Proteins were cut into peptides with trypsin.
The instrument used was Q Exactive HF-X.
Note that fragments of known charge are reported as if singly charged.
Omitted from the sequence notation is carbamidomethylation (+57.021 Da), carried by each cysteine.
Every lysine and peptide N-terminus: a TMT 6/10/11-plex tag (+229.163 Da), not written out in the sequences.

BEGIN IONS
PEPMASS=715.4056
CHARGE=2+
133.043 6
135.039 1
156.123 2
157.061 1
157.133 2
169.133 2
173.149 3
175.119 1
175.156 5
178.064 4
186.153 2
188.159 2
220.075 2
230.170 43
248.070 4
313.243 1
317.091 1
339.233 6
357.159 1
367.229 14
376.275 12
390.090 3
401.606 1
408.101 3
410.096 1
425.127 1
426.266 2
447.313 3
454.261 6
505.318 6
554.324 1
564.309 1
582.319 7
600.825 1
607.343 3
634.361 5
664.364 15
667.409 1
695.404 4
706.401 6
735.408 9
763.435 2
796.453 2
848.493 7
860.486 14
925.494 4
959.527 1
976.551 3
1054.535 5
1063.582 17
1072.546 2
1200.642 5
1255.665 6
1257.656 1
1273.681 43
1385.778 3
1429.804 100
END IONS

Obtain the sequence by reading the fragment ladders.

The precursor has m/z 715.4056 and charge 2+, which gives a neutral mass of 1428.797 Da.

y ladder from the C-terminus, baseline water + proton = 19.018:
y1 376.275: +357.257 = K(+229.16)
y2 505.318: +129.043 = E
y3 634.361: +129.043 = E
y4 735.408: +101.047 = T
y5 848.493: +113.085 = L/I
y6 976.551: +128.058 = Q
y7 1063.582: +87.031 = S
From the end of the y ladder to the whole peptide (MH+): 366.22 = H with the terminal +229.16

b fragments, read from the N-terminus, starting with one proton (1.007):
b1 367.229: +366.222 = H with the terminal +229.16
b2 454.261: +87.032 = S
b3 582.319: +128.058 = Q
b4 695.404: +113.085 = L/I
b5 796.453: +101.049 = T
b6 925.494: +129.041 = E
b7 1054.535: +129.041 = E
Going from the last b ion to the whole peptide (MH+ minus water): 357.26 = K(+229.16)

Record: peptide HSQLTEEK, matched; mass 1428.798 Da, calculated. Note that the steps do not separate L from I.

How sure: high, 99%
Peak assignments: whole tag 230.170; a1 339.233; b1 367.229; y1 376.275; a2 426.266; b2 454.261; y2 505.318; a3 554.324; b3-H2O 564.309; b3 582.319; y3 634.361; a4 667.409; b4 695.404; precursor-H2O 2+ 706.401; y4 735.408; b5 796.453; y5 848.493; b6 925.494; y6-NH3 959.527; y6 976.551; b7 1054.535; y7 1063.582; precursor 1429.804